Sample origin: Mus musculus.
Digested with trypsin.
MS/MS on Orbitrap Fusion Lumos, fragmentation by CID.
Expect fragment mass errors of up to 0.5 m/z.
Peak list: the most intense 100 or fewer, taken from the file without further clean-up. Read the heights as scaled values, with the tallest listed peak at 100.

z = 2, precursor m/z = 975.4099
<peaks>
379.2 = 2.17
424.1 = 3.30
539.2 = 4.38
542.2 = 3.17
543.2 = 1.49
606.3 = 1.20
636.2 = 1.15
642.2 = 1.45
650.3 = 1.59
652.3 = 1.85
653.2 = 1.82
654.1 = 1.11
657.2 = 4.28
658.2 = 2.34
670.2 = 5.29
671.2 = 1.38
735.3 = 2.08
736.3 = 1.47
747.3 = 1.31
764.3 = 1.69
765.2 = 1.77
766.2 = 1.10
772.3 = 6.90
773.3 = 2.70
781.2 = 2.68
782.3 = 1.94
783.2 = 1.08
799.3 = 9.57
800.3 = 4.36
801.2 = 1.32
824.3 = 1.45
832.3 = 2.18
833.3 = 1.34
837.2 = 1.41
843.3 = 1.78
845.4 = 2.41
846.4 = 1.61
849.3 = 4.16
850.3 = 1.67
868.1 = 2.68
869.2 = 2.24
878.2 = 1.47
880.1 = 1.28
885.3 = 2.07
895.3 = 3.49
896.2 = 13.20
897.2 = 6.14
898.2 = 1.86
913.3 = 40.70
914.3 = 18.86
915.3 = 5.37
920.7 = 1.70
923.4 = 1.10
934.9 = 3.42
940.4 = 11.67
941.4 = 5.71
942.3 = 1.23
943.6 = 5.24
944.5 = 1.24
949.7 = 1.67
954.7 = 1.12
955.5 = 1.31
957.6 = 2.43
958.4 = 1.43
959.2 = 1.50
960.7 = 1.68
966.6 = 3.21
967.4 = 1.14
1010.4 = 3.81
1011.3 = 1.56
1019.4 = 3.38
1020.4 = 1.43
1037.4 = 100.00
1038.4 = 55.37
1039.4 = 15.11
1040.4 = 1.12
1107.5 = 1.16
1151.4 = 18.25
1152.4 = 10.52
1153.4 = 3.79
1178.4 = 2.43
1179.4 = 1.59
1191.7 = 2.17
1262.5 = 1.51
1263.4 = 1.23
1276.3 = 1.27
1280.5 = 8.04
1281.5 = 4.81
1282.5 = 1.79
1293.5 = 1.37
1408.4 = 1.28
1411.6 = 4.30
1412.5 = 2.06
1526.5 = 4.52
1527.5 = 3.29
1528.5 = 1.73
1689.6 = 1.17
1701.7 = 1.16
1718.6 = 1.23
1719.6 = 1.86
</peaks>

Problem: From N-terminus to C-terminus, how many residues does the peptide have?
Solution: It has 16 residues.

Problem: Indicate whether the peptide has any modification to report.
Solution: Yes. On the peptide: oxidation on M1.

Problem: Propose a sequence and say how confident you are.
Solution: M[+15.9949]LYDMENPPADDYFGR [high]

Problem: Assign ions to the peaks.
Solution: {"379.2": "y3", "424.1": "b3", "539.2": "b4", "542.2": "y4", "543.2": "y4 M+1", "657.2": "y5", "658.2": "y5 M+1", "670.2": "b5", "671.2": "b5 M+1", "772.3": "y6", "773.3": "y6 M+1", "781.2": "b6-H2O", "799.3": "b6", "800.3": "b6 M+1", "845.4": "y14(2+)", "885.3": "a7", "895.3": "b7-H2O", "896.2": "b7-NH3", "897.2": "b7-NH3 M+1", "913.3": "b7", "914.3": "b7 M+1", "940.4": "y8", "941.4": "y8 M+1", "1010.4": "b8", "1011.3": "b8 M+1", "1019.4": "y9-H2O", "1037.4": "y9", "1038.4": "y9 M+1", "1151.4": "y10", "1152.4": "y10 M+1", "1178.4": "b10", "1179.4": "b10 M+1", "1280.5": "y11", "1281.5": "y11 M+1", "1411.6": "y12", "1412.5": "y12 M+1", "1526.5": "y13", "1527.5": "y13 M+1"}

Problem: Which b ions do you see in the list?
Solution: b3, b4, b5, b6, b7, b8 and b10.